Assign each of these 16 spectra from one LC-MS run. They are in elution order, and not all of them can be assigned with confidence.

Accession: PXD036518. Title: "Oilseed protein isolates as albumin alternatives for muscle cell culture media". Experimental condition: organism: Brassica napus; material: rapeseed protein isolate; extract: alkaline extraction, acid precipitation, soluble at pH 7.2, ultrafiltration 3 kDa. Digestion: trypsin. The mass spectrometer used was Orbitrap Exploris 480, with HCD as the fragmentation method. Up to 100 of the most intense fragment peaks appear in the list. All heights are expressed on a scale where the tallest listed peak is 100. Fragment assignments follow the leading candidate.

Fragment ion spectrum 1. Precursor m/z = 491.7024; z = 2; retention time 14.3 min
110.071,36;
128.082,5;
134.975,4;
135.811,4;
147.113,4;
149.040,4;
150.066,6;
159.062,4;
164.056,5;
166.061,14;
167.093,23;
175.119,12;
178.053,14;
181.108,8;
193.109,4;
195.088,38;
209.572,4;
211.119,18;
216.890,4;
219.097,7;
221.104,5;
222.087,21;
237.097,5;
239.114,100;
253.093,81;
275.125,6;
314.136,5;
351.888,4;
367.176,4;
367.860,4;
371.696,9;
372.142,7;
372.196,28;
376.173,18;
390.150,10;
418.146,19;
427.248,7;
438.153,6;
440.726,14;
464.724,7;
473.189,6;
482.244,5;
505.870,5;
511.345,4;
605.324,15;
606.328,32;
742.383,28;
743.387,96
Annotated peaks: nothing assigned
Best hit: not identified

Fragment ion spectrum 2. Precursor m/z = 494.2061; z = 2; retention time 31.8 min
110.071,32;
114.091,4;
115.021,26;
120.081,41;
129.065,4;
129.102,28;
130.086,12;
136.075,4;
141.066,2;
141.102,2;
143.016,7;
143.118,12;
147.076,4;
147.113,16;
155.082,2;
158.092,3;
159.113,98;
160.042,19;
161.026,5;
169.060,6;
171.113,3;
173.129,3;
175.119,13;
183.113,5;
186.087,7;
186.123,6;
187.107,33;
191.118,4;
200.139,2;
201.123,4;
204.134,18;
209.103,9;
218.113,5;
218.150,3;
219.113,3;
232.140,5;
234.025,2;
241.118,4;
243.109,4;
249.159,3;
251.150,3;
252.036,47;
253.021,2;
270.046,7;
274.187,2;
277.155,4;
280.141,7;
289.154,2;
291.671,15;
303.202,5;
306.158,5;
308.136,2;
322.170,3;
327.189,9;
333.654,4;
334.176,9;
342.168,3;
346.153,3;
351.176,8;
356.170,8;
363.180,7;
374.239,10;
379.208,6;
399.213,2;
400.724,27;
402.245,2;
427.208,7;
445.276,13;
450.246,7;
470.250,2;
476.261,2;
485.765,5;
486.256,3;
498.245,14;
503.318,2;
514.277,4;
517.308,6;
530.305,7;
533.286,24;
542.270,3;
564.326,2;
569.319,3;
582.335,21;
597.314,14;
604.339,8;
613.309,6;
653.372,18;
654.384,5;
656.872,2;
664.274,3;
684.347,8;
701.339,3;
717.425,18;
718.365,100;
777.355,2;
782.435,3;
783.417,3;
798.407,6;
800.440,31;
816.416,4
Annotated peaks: nothing assigned
Best hit: unknown
Part of the spectrum fits: SVFAHAAVGK, charge 2, m/z 493.77; its peaks: 147.11 [y1] | 187.11 [b2] | 204.13 [y2] | 303.20 [y3] | 334.18 [b3] | 374.24 [y4] | 445.28 [y5] | 542.27 [b5] | 582.34 [y6] | 613.31 [b6] | 653.37 [y7] | 684.35 [b7] | 783.42 [b8] | 800.44 [y8]

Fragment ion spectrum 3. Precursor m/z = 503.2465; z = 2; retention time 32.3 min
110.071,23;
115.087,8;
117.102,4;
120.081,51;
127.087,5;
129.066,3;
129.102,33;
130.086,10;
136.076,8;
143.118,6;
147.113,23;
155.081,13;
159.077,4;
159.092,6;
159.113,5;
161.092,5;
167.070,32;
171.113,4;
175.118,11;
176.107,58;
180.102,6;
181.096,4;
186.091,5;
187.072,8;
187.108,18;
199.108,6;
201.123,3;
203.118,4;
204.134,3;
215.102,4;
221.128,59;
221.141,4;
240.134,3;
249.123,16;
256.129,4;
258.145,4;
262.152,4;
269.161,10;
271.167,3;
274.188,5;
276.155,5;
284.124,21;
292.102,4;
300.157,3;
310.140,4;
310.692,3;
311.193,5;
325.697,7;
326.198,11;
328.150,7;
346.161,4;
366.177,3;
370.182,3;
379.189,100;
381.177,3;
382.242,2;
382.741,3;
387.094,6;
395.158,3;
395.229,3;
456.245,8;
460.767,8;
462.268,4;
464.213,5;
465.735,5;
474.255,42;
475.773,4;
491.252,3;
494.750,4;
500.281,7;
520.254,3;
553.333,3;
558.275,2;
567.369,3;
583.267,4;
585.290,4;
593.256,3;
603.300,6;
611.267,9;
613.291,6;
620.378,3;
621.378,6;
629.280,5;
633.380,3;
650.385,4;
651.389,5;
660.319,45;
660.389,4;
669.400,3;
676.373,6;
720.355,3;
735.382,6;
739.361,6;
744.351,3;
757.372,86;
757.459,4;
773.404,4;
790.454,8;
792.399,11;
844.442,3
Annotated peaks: 147.11 [y1] | 276.16 [y2] | 474.26 [y4] | 603.30 [y5] | 660.32 [y6] | 757.37 [y7] | 379.19 [y7^2+] | 249.12 [b2] | 129.10 [y1-H2O] | 130.09 [y1-NH3] | 258.15 [y2-H2O] | 456.25 [y4-H2O] | 585.29 [y5-H2O] | 739.36 [y7-H2O] | 370.18 [y7-H2O^2+] | 221.13 [a2] | 127.09 [internal-PG-CO] | 155.08 [internal-PG] | 159.08 [internal-GE-CO] | 171.11 [internal-TP-CO] | 181.10 [internal-TP-H2O] | 187.07 [internal-GE] | 199.11 [internal-TP] | 256.13 [internal-TPG] | 284.12 [internal-PGE] | 310.14 [internal-EPT-H2O] | 328.15 [internal-EPT] | 381.18 [internal-PGEP] | 611.27 [internal-PGEPTE] | 120.08 [imm(F)]
Best hit: FTPGEPTEK (95%)

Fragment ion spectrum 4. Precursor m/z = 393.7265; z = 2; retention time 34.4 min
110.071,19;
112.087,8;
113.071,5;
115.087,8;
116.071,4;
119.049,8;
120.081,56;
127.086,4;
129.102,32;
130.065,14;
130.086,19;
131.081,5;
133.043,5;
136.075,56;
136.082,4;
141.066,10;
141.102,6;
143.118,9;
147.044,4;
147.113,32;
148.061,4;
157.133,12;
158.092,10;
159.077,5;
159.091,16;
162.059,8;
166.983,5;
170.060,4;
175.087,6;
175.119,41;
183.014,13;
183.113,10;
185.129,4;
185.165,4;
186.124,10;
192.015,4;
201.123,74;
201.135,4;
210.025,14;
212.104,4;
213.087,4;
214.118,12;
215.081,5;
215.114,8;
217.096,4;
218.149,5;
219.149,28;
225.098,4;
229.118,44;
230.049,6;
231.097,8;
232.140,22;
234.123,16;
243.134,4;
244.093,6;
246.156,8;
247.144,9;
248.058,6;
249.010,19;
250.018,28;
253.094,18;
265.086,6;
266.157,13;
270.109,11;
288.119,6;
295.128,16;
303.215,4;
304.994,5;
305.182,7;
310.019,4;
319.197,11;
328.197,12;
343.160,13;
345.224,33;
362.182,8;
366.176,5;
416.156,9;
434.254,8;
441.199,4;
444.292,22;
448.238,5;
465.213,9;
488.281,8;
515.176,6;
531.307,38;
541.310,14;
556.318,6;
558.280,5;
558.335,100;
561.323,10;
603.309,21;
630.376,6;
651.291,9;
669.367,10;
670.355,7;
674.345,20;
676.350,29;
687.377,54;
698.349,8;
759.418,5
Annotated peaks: 175.12 [y1] | 232.14 [y2] | 345.22 [y3] | 444.29 [y4] | 558.34 [y5] | 687.38 [y6] | 229.12 [b2] | 343.16 [b3] | 158.09 [y1-NH3] | 215.11 [y2-NH3] | 328.20 [y3-NH3] | 541.31 [y5-NH3] | 669.37 [y6-H2O] | 670.36 [y6-NH3] | 201.12 [a2] | 112.09 [imm(R-NH3)]
Best hit: VENVLGR (95%)
Probable second peptide in the scan: NFGTEVPMKR, charge 3, m/z 393.54; its peaks: 303.22 [y2] | 434.25 [y3] | 531.31 [y4] | 630.38 [y5] | 759.42 [y6]

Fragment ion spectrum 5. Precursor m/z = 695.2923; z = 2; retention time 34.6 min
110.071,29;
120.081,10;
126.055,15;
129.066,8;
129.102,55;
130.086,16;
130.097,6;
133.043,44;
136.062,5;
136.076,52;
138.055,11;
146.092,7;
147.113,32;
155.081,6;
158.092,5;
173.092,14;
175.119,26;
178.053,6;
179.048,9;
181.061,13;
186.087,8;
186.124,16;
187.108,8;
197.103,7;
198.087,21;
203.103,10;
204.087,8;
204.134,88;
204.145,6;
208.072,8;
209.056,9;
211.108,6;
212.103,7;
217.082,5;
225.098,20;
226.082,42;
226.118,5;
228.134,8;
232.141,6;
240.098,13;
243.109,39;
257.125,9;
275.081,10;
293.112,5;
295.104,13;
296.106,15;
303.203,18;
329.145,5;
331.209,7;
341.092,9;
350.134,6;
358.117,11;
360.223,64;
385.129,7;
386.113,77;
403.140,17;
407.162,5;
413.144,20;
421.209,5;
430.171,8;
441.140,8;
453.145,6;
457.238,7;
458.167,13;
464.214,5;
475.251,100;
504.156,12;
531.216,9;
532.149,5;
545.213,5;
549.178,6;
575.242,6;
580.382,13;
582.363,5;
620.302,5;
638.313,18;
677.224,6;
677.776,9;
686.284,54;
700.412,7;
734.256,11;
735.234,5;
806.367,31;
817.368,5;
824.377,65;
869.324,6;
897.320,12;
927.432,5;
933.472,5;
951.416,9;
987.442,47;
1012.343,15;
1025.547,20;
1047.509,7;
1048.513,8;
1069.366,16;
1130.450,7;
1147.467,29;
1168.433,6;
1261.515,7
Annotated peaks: 175.12 [y1] | 232.14 [y2] | 987.44 [y9] | 1147.47 [y10] | 1261.52 [y11] | 129.07 [b2] | 243.11 [b3] | 403.14 [b4] | 158.09 [y1-NH3] | 1130.45 [y10-NH3] | 225.10 [b3-H2O] | 226.08 [b3-NH3] | 385.13 [b4-H2O] | 386.11 [b4-NH3] | 686.28 [precursor-H2O^2+] | 110.07 [imm(H)] | 133.04 [imm(C(cam))]
Best hit: AGNC[Carbamidomethyl]SVC[Carbamidomethyl]HNTGGR (50%)

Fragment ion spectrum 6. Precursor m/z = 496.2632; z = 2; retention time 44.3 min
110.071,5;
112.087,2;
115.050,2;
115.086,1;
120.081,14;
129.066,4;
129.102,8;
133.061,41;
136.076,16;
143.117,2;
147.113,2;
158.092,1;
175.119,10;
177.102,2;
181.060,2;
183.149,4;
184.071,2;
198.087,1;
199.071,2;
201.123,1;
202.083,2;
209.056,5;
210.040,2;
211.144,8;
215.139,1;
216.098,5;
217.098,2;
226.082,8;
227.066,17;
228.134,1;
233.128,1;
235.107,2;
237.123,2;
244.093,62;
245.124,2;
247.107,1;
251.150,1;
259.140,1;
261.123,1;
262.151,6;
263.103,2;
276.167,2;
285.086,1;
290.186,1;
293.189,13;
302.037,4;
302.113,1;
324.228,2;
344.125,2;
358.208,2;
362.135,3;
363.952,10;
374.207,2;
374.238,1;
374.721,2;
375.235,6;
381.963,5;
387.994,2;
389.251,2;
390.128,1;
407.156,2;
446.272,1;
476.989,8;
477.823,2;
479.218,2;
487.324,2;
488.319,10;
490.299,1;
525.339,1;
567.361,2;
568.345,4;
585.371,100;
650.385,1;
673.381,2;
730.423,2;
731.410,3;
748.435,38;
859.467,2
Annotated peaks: 175.12 [y1] | 262.15 [y2] | 375.24 [y3] | 488.32 [y4] | 585.37 [y5] | 293.19 [y5^2+] | 748.44 [y6] | 374.72 [y6^2+] | 244.09 [b2] | 407.16 [b3] | 158.09 [y1-NH3] | 245.12 [y2-NH3] | 358.21 [y3-NH3] | 567.36 [y5-H2O] | 568.35 [y5-NH3] | 730.42 [y6-H2O] | 731.41 [y6-NH3] | 859.47 [y7-NH3] | 226.08 [b2-H2O] | 227.07 [b2-NH3] | 390.13 [b3-NH3] | 216.10 [a2] | 183.15 [internal-PL-CO] | 201.12 [internal-IS] | 211.14 [internal-PL] | 233.13 [internal-YP-CO] | 261.12 [internal-YP] | 324.23 [internal-PLI] | 374.21 [internal-YPL] | 112.09 [imm(R-NH3)] | 136.08 [imm(Y)]
Best hit: DQYPLISR (90%)

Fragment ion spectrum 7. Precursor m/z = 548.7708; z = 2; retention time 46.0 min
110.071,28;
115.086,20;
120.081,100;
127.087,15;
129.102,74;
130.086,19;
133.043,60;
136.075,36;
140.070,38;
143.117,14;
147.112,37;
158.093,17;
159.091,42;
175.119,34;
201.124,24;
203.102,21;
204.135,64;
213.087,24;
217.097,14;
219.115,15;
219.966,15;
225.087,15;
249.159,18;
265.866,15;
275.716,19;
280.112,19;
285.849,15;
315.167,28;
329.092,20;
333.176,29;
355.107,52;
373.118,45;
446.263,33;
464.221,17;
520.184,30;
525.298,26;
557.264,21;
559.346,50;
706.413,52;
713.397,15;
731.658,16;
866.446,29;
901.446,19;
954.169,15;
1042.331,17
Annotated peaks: 147.11 [y1] | 204.14 [y2] | 333.18 [y3] | 446.26 [y4] | 559.35 [y5] | 706.41 [y6] | 866.45 [y7] | 129.10 [y1-H2O] | 130.09 [y1-NH3] | 315.17 [y3-H2O] | 213.09 [b2-H2O] | 373.12 [b3-H2O] | 520.18 [b4-H2O] | 203.10 [a2] | 120.08 [imm(F)] | 133.04 [imm(C(cam))]
Best hit: ETC[Carbamidomethyl]FLLEGK (99%)

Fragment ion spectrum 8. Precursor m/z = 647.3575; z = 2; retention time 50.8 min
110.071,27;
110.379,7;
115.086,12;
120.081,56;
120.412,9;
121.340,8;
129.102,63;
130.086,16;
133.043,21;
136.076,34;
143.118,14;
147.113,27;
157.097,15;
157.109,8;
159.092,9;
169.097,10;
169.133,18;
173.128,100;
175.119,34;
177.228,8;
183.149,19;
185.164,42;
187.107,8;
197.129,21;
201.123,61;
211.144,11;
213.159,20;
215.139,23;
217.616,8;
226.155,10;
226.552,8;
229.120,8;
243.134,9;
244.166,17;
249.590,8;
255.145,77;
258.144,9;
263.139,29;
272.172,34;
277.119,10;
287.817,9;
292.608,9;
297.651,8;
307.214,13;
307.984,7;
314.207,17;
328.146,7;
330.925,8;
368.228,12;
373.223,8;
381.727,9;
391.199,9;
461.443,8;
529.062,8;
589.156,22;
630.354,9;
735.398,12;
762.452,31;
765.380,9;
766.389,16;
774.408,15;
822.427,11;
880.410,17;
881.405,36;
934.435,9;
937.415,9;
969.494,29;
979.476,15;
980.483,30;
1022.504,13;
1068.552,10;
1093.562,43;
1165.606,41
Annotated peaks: 175.12 [y1] | 735.40 [y5] | 822.43 [y6] | 969.49 [y7] | 1068.55 [y8] | 1165.61 [y9] | 226.16 [b2] | 157.11 [y1-H2O] | 307.21 [b3-H2O] | 120.08 [imm(F)] | 159.09 [imm(W)]
Best hit: KPVFSFWLNR (90%)

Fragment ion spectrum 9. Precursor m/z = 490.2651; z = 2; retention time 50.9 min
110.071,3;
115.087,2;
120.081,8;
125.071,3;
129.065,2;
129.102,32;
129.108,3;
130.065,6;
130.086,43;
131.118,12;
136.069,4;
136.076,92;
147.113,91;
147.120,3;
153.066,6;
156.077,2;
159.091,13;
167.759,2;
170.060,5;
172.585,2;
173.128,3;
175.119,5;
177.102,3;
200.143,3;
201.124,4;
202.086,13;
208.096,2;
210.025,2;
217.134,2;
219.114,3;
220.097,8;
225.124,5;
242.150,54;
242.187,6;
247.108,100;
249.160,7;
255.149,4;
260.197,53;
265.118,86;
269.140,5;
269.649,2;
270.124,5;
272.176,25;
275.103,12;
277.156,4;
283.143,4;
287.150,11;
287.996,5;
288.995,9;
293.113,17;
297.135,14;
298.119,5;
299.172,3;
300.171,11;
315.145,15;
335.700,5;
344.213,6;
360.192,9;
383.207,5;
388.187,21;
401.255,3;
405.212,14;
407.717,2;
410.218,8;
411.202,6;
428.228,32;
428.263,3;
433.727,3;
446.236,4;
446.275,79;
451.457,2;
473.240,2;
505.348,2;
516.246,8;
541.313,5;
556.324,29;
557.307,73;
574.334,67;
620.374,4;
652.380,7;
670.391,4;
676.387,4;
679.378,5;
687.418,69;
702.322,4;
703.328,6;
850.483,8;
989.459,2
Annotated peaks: 147.11 [y1] | 260.20 [y2] | 446.28 [y3] | 574.33 [y4] | 687.42 [y5] | 344.21 [y5^2+] | 850.48 [y6] | 293.11 [b2] | 129.10 [y1-H2O] | 130.09 [y1-NH3] | 242.19 [y2-H2O] | 428.26 [y3-H2O] | 556.32 [y4-H2O] | 557.31 [y4-NH3] | 670.39 [y5-NH3] | 335.70 [y5-NH3^2+] | 275.10 [b2-H2O] | 388.19 [b3-H2O] | 516.25 [b4-H2O] | 702.32 [b5-H2O] | 265.12 [a2] | 242.15 [internal-LQ] | 249.16 [internal-YL-CO] | 272.18 [internal-WL-CO] | 277.16 [internal-YL] | 287.15 [internal-QW-CO] | 300.17 [internal-WL] | 315.15 [internal-QW] | 405.21 [internal-YLQ] | 428.23 [internal-LQW] | 541.31 [internal-LQWL] | 136.08 [imm(Y)] | 159.09 [imm(W)]
Best hit: EYLQWLK (98%)

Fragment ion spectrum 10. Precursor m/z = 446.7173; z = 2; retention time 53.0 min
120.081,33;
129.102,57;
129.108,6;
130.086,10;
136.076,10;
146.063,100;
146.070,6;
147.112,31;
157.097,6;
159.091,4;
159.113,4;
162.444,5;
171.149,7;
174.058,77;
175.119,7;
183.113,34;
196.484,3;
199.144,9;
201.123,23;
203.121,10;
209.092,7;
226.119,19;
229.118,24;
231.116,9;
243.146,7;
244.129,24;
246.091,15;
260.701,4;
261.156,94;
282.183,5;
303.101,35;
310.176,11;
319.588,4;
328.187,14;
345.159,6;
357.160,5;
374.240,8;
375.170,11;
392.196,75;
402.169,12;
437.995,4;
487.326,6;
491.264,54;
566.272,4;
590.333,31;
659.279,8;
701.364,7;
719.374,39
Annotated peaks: nothing assigned
Best hit: unassigned

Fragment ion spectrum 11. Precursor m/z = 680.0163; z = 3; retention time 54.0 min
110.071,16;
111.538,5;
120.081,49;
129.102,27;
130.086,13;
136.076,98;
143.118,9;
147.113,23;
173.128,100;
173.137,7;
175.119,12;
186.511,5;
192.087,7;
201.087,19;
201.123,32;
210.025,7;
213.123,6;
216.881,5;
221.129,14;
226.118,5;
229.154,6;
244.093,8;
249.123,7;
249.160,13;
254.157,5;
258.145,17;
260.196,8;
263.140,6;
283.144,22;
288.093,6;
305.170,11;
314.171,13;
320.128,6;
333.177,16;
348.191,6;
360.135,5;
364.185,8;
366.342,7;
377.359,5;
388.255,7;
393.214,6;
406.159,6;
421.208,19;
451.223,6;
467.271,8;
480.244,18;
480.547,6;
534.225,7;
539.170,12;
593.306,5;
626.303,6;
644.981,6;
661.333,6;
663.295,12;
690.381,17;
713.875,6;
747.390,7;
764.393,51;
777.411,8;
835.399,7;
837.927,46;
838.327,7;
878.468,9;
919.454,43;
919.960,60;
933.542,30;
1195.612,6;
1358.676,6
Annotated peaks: 147.11 [y1] | 333.18 [y3] | 480.24 [y4] | 690.38 [y6] | 777.41 [y7] | 878.47 [y8] | 713.88 [y13^2+] | 764.39 [y14^2+] | 837.93 [y15^2+] | 919.45 [y16^2+] | 201.12 [b2] | 364.19 [b3] | 129.10 [y1-H2O] | 130.09 [y1-NH3] | 258.15 [y2-H2O] | 173.13 [a2] | 221.13 [internal-FT-CO] | 249.12 [internal-FT] | 120.08 [imm(F)] | 136.08 [imm(Y)] | 919.96 [y16^2+ iso1]
Best hit: SLYFTTSRGFTSPLFGEK (99%)

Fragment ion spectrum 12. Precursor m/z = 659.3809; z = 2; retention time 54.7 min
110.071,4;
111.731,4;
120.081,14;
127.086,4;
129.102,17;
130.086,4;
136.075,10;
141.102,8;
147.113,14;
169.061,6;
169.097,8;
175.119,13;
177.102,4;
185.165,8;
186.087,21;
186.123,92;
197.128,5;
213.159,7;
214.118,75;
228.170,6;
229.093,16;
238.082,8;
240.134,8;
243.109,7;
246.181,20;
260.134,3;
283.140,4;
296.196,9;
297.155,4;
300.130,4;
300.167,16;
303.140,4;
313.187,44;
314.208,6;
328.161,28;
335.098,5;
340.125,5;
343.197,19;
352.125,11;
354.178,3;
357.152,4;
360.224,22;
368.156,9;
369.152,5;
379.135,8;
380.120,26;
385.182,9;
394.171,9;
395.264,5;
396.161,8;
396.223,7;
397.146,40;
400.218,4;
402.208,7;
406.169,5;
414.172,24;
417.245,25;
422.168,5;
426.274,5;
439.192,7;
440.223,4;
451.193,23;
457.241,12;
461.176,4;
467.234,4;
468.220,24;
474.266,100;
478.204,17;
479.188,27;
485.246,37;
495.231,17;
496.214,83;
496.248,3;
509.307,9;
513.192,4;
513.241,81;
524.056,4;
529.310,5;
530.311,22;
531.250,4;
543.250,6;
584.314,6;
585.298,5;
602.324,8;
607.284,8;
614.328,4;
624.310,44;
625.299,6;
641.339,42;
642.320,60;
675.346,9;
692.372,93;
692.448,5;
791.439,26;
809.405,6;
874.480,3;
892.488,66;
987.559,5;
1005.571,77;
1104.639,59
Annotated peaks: 175.12 [y1] | 496.25 [y4] | 692.37 [y6] | 791.44 [y7] | 396.22 [y7^2+] | 892.49 [y8] | 1005.57 [y9] | 1104.64 [y10] | 214.12 [b2] | 313.19 [b3] | 426.27 [b4] | 675.35 [y6-NH3] | 874.48 [y8-H2O] | 987.56 [y9-H2O] | 509.31 [b5-H2O] | 186.12 [a2] | 296.20 [internal-VPV] | 314.21 [internal-VLT] | 120.08 [imm(F)]
Best hit: NVVLTVPVSFSR (95%)

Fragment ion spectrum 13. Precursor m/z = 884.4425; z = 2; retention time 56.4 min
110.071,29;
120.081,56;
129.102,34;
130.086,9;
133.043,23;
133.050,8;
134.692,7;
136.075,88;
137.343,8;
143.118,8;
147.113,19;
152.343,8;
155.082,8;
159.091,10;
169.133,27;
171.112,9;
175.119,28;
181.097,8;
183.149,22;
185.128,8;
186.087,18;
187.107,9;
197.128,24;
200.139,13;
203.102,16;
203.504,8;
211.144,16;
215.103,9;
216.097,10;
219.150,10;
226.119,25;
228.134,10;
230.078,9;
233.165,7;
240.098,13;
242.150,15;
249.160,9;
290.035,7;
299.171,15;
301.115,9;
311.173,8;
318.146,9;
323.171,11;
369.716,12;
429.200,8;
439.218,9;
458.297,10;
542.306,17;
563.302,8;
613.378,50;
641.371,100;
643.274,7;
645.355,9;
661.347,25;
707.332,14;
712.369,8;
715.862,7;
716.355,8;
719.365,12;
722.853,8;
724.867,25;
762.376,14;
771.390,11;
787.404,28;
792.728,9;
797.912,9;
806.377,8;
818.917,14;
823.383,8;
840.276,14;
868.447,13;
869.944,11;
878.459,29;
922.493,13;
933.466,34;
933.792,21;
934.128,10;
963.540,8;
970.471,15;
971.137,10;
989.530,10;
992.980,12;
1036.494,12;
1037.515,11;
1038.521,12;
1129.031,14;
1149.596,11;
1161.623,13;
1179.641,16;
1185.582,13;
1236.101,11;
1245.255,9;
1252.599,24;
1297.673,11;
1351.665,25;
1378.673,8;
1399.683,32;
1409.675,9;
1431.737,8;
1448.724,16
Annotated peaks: 147.11 [y1] | 439.22 [y3] | 922.49 [y8] | 1037.52 [y9] | 1252.60 [y11] | 1351.67 [y12] | 1448.72 [y13] | 724.87 [y13^2+] | 130.09 [y1-NH3] | 715.86 [y13-H2O^2+] | 716.36 [y13-NH3^2+] | 129.10 [a2] | 136.08 [imm(Y)] | 1038.52 [y9 iso1]
Best hit: VGYPVNTDALDALYEK (90%)

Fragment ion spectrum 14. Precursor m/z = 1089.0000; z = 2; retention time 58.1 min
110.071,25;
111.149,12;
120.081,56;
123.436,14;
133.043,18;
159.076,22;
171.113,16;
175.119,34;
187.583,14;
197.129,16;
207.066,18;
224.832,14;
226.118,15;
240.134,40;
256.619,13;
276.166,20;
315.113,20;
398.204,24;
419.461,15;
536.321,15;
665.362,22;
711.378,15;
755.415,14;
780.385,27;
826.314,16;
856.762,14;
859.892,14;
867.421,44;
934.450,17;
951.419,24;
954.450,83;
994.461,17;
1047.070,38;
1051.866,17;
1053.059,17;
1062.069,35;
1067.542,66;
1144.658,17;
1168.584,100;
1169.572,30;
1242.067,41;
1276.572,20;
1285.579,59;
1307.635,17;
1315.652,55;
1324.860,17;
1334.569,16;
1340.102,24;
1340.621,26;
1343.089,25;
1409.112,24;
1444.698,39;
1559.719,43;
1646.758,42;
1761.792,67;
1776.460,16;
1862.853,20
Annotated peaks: nothing assigned
Best hit: no reliable match

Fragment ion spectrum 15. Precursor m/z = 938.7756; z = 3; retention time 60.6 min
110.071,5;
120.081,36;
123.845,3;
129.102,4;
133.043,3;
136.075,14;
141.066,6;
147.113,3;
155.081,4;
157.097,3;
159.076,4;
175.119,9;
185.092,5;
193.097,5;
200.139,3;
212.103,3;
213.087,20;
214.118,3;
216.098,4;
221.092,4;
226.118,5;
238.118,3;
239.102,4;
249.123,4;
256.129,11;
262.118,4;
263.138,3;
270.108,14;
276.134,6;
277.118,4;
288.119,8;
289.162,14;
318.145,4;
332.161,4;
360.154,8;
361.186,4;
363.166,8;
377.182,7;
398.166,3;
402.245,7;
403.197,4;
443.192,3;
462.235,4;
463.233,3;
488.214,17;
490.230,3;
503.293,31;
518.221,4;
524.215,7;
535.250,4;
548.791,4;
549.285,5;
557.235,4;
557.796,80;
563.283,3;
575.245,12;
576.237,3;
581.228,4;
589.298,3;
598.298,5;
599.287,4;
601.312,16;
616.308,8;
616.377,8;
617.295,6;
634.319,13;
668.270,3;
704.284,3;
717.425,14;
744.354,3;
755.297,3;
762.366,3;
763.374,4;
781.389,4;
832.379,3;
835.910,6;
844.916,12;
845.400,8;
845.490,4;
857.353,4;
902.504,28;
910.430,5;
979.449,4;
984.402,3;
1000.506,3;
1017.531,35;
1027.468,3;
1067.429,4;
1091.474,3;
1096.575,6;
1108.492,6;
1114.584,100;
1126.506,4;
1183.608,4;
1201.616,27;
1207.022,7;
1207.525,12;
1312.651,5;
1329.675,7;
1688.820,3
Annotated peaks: nothing assigned
Best hit: no peptide assigned

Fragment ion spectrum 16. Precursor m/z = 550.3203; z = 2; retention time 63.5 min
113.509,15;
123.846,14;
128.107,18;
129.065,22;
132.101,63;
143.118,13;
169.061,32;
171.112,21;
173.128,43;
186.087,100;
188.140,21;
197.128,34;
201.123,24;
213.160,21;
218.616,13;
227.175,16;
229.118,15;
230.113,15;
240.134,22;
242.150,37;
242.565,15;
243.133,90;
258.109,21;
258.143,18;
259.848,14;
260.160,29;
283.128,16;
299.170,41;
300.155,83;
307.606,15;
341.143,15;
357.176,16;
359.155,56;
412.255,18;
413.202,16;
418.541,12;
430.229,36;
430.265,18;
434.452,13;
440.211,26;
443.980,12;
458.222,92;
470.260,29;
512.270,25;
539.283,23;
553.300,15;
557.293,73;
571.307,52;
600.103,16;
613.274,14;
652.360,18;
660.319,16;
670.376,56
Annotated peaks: 132.10 [y1] | 260.16 [y2] | 430.27 [y4] | 201.12 [b2] | 258.14 [b3] | 458.22 [b5] | 557.29 [b6] | 670.38 [b7] | 242.15 [y2-H2O] | 243.13 [y2-NH3] | 299.17 [y3-H2O] | 300.16 [y3-NH3] | 412.26 [y4-H2O] | 240.13 [b3-H2O] | 440.21 [b5-H2O] | 539.28 [b6-H2O] | 652.36 [b7-H2O] | 173.13 [a2] | 430.23 [a5] | 129.07 [internal-GA] | 143.12 [internal-LG-CO] | 171.11 [internal-LG] | 186.09 [internal-GQ] | 213.16 [internal-VI] | 227.18 [internal-IL] | 229.12 [internal-EV] | 230.11 [internal-TGA] | 258.11 [internal-GAE] | 357.18 [internal-GAEV] | 359.16 [internal-TGAE]
Best hit: VTGAEVILGQI (95%)